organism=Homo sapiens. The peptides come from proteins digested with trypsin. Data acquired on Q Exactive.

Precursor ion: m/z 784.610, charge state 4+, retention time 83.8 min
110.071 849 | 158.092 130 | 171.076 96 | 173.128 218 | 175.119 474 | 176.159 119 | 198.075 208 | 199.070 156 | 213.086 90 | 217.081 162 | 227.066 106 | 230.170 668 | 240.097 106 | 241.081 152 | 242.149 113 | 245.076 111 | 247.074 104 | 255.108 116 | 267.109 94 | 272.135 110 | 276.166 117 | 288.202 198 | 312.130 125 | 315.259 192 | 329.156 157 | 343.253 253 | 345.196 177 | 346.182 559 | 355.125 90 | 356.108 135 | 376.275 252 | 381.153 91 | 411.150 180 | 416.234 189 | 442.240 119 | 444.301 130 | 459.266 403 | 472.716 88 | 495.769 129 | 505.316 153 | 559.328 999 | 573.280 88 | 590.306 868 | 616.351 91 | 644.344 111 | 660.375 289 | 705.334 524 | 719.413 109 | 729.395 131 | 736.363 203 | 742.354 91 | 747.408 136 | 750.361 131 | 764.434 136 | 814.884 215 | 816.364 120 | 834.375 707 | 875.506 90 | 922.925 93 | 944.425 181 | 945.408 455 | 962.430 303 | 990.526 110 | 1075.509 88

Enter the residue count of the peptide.
The peptide has 25 residues.

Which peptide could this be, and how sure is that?
- LTDTSK(tmt)DEENHEESESLQEDMLGNR (very high)

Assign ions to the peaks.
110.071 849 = Imm-H | 158.092 130 = y1-NH3 | 171.076 96 = unassigned | 173.128 218 = unassigned | 175.119 474 = y1 | 176.159 119 = unassigned | 198.075 208 = unassigned | 199.070 156 = int TD-H2O | 213.086 90 = unassigned | 217.081 162 = int TD | 227.066 106 = int DE-H2O | 230.170 668 = tag ion | 240.097 106 = unassigned | 241.081 152 = unassigned | 242.149 113 = int LQ | 245.076 111 = int DE | 247.074 104 = int DM | 255.108 116 = unassigned | 267.109 94 = int HE | 272.135 110 = y2-NH3 | 276.166 117 = unassigned | 288.202 198 = unassigned | 312.130 125 = unassigned | 315.259 192 = unassigned | 329.156 157 = y3-NH3 | 343.253 253 = unassigned | 345.196 177 = unassigned | 346.182 559 = y3 | 355.125 90 = unassigned | 356.108 135 = unassigned | 376.275 252 = unassigned | 381.153 91 = int ENH | 411.150 180 = unassigned | 416.234 189 = unassigned | 442.240 119 = y4-NH3 | 444.301 130 = unassigned | 459.266 403 = y4 | 472.716 88 = y8-H2O++ | 495.769 129 = b7++ | 505.316 153 = unassigned | 559.328 999 = unassigned | 573.280 88 = y5-NH3 | 590.306 868 = y5 | 616.351 91 = unassigned | 644.344 111 = unassigned | 660.375 289 = unassigned | 705.334 524 = y6 | 719.413 109 = unassigned | 729.395 131 = unassigned | 736.363 203 = unassigned | 742.354 91 = unassigned | 747.408 136 = unassigned | 750.361 131 = b11++ | 764.434 136 = unassigned | 814.884 215 = b12++ | 816.364 120 = y7-H2O | 834.375 707 = y7 | 875.506 90 = b6 | 922.925 93 = b14++ | 944.425 181 = unassigned | 945.408 455 = y8-NH3 | 962.430 303 = y8 | 990.526 110 = b7 | 1075.509 88 = y9

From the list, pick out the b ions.
b6, b7, b11, b12 and b14.

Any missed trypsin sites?
Number missed: 1, directly after K6.

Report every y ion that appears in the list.
y1, y3, y4, y5, y6, y7, y8 and y9.